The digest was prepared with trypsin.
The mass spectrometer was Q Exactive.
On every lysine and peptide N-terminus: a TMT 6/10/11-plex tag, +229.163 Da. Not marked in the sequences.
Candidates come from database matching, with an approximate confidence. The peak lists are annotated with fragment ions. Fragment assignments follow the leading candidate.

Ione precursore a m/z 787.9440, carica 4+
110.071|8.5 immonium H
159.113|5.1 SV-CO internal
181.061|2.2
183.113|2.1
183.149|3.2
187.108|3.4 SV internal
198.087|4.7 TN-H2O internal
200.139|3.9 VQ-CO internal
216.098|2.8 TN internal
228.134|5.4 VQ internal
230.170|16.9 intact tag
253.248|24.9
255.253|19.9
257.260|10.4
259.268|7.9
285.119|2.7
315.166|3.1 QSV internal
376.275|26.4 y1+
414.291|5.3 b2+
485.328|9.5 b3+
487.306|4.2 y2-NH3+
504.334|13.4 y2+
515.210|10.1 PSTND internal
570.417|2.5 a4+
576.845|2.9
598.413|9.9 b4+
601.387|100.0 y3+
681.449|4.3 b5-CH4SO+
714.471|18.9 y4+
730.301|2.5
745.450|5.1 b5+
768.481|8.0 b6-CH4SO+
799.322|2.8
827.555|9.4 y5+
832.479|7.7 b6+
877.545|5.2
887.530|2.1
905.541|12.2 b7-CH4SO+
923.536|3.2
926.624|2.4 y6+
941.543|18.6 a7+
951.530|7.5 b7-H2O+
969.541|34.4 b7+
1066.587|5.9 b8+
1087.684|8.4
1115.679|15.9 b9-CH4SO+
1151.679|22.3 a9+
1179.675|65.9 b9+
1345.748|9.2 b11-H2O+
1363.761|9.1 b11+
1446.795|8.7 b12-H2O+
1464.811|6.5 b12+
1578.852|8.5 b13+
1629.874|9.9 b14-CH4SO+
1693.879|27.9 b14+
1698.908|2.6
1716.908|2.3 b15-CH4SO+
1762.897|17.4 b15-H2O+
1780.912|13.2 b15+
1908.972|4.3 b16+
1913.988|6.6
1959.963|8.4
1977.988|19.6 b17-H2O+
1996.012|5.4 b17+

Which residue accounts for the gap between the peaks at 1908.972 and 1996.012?
Gap of 87.040 observed, consistent with residue mass 87.032 for serine (S).

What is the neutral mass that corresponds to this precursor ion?
3147.747 Da, where the mass equals 4 times (m/z − 1.00728).

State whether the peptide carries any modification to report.
Yes (oxidation on M5).

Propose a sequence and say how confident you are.
AIAIM[Oxidation]SHPIPSTNDSQSVQVILPQK - 99%

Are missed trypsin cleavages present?
No, none.

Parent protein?
Guanosine nucleotide diphosphate dissociation inhibitor (KIW84_071644, A0A9D4VKR1, Pisum sativum), residues 301 to 325.

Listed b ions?
b2, b3, b4, b5, b6, b7, b8, b9, b11, b12, b13, b14, b15, b16 and b17.